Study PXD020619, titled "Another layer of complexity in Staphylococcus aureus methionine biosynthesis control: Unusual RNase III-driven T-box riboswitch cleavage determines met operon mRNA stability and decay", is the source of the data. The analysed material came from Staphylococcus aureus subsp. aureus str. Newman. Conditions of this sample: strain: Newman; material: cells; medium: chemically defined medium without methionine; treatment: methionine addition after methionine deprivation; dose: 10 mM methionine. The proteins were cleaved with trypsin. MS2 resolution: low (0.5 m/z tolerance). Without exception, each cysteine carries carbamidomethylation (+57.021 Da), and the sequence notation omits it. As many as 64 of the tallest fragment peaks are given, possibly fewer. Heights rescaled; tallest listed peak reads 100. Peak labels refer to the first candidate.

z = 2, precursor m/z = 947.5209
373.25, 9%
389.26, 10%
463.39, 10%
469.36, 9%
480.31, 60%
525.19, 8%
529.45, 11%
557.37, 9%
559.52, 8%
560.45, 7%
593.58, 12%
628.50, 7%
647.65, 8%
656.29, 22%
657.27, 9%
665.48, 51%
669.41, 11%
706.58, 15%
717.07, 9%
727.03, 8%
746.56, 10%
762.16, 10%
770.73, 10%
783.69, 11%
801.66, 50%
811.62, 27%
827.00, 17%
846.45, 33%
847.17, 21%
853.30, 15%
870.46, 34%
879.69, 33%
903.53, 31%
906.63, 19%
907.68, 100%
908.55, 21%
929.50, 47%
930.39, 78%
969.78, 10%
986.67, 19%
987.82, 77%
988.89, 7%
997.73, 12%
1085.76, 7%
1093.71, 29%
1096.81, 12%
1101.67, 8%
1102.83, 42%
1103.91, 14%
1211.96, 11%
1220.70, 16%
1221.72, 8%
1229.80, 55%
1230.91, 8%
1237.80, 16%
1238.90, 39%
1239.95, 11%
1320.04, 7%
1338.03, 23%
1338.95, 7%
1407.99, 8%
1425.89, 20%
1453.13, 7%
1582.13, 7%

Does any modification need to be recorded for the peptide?
Yes. Mods: a heavy SILAC label on K7, a heavy SILAC label on K11 and a heavy SILAC label on K17.

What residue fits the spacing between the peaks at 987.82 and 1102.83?
The residue matching the gap of 115.01 is aspartate (D), residue mass 115.03.

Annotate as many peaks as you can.
| m/z | ion |
|---|---|
| 469.36 | y4 |
| 665.48 | y6 +PV |
| 801.66 | y7 +K[Label:13C(6)15N(2)] |
| 930.39 | y8 +E |
| 987.82 | y9 +G |
| 1102.83 | y10 +D |
| 1238.90 | y11 +K[Label:13C(6)15N(2)] |
| 1338.03 | y12 +V |
| 1453.13 | y13 +D |
| 727.03 | y13++ |
| 1582.13 | y14 +E |
| 557.37 | b5 |
| 656.29 | b6 +V |
| 907.68 | b8 +K[Label:13C(6)15N(2)]D |
| 1093.71 | b10 +GE |
| 1229.80 | b11 +K[Label:13C(6)15N(2)] |
| 1425.89 | b13 +PV |
| 770.73 | b14++ +N |
| 647.65 | y6-H2O |
| 783.69 | y7-H2O |
| 969.78 | y9-H2O |
| 1085.76 | y10-NH3 |
| 1320.04 | y12-H2O |
| 1407.99 | b13-H2O |
| 529.45 | a5 |
| 628.50 | a6 |
| 657.27 | b6 M+1 |
| 908.55 | b8 M+1 |
| 988.89 | y9 M+1 |
| 1103.91 | y10 M+1 |
| 1230.91 | b11 M+1 |
| 1239.95 | y11 M+1 |
| 1338.95 | y12 M+1 |

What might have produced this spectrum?
ALQEDVK[Label:13C(6)15N(2)]DGEK[Label:13C(6)15N(2)]PVNLSK[Label:13C(6)15N(2)] 0.99